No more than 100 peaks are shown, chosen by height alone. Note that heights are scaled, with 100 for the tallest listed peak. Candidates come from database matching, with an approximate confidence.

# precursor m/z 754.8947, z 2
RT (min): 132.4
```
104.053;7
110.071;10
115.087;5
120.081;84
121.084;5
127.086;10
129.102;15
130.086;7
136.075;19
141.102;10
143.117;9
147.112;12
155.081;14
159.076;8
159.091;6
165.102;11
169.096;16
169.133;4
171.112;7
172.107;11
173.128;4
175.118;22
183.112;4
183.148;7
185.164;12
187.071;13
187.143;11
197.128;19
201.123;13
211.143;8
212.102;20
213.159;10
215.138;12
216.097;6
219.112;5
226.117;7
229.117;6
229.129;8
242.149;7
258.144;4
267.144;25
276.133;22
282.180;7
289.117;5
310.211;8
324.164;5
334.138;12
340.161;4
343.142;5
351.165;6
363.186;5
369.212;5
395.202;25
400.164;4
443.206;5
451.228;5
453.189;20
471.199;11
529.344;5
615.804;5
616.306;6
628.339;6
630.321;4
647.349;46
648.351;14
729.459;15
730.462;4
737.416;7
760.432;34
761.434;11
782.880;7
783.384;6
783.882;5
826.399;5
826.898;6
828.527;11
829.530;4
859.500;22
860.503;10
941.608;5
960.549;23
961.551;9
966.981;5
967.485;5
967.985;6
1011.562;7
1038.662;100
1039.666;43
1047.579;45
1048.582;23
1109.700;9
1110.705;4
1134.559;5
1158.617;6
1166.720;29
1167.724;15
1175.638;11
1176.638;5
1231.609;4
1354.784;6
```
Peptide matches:
1) DAFQSTVLPVFER	0.99
Mods: none
Chemical formula: C69H105N17O21
Mass error: +5.1 ppm
Backbone bonds with an ion: 9 of 12
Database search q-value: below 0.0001
Source protein: Enhancer of mRNA-decapping protein 4 (EDC4, A0A671V9L7)
Protein's organism: Sparus aurata
Observed mass: 1507.775 Da
Order not shown by the fragments: D1-A2, P9-V10, F11-E12
Labelled peaks: immonium F 120.081; immonium F M+1 121.084; a2 159.076; y1 175.118; b2 187.071; VLP internal 310.211; b3 334.138; y3 451.228; y5-NH3 630.321; y5 647.349; y5 M+1 648.351; y6 760.432; y6 M+1 761.434; y7 859.500; y7 M+1 860.503; y8 960.549; y8 M+1 961.551; y9 1047.579; y9 M+1 1048.582; y10-NH3 1158.617; y10 1175.638; y10 M+1 1176.638
Likely co-fragmented peptide: GPGMGAPLVTVALVAR, 2+, precursor 754.93. Ions: b2 155.081; b3 212.102; b4 343.142; b5 400.164; b6 471.199; y5 529.344; y7 729.459; y8 828.527; y9 941.608; y10 1038.662; y11 1109.700; y12 1166.720; y14 1354.784

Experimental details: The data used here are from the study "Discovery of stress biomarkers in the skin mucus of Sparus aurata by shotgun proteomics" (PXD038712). The sample was obtained from Sparus aurata. Proteins were proteolysed with trypsin. The measurements were made on Q Exactive.